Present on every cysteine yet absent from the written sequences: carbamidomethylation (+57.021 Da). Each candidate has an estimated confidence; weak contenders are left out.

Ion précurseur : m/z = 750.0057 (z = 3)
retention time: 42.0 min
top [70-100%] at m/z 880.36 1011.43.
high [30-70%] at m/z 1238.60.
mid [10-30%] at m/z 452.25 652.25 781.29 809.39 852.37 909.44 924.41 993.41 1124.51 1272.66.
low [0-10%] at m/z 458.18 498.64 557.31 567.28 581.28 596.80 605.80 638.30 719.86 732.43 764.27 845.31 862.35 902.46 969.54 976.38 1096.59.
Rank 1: DLGINDEVMLLSDGNGEFTGK, carrying an aluminium ion in place of three protons (+23.958 Da) at an undetermined site
Conf.: 90%
Lower-ranked matches: n/a
Source protein: Peroxiredoxin-2E, chloroplastic (PRXIIE, Q949U7)
Interpreted peaks: y4 452.25, internal NDEV 458.18, y5 581.28, y6 638.30, b6 652.25, b7-NH3 764.27, b7 781.29, y8 809.39, a8 852.37, b8-H2O 862.35, b8 880.36, y9 924.41, b9-H2O 993.41, y10 1011.43, y11 1124.51

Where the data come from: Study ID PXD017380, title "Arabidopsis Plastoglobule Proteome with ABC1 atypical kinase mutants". Organism(s): Arabidopsis thaliana. Protein digestion was performed with trypsin. Source instrument: Q Exactive.